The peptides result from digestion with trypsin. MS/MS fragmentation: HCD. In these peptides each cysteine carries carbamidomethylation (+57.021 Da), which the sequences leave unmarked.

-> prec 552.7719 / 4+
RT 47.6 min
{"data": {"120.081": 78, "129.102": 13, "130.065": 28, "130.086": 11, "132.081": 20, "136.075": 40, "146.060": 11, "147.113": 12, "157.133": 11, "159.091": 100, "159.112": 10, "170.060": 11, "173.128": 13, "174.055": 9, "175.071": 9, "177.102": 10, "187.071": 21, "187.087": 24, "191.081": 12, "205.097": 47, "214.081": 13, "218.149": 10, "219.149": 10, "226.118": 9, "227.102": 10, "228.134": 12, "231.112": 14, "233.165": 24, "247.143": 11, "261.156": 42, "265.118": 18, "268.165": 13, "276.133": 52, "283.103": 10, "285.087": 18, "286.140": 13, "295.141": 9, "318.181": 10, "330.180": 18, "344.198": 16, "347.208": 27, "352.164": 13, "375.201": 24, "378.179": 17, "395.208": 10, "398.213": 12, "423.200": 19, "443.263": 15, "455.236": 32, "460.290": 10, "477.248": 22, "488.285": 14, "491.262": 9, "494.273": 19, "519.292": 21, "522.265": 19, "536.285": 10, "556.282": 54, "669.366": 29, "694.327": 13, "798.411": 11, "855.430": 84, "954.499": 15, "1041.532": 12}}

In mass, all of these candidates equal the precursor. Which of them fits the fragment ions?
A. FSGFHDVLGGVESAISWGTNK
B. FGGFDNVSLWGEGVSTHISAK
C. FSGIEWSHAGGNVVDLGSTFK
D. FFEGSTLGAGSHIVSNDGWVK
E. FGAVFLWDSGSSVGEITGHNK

Pick E, FGAVFLWDSGSSVGEITGHNK. Count the b and y ions that match: 2 for A, 4 for B, 1 for C, 2 for D and 15 for E.

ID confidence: 99%
Peak assignments: {"120.081": "Imm-F", "129.102": "y1-H2O", "130.086": "y1-NH3", "147.113": "y1", "159.091": "Imm-W", "175.071": "SS internal", "177.102": "a2", "187.071": "GE internal", "187.087": "b2-H2O", "205.097": "b2", "219.149": "VF-CO internal", "228.134": "GAV internal", "247.143": "VF internal", "261.156": "y2", "276.133": "b3", "286.140": "VGE internal", "318.181": "AVF internal", "347.208": "a4", "375.201": "b4", "398.213": "y3", "455.236": "y4", "494.273": "a5", "522.265": "b5", "556.282": "y5", "669.366": "y6", "694.327": "y14^2+", "798.411": "y7", "855.430": "y8", "954.499": "y9", "1041.532": "y10"}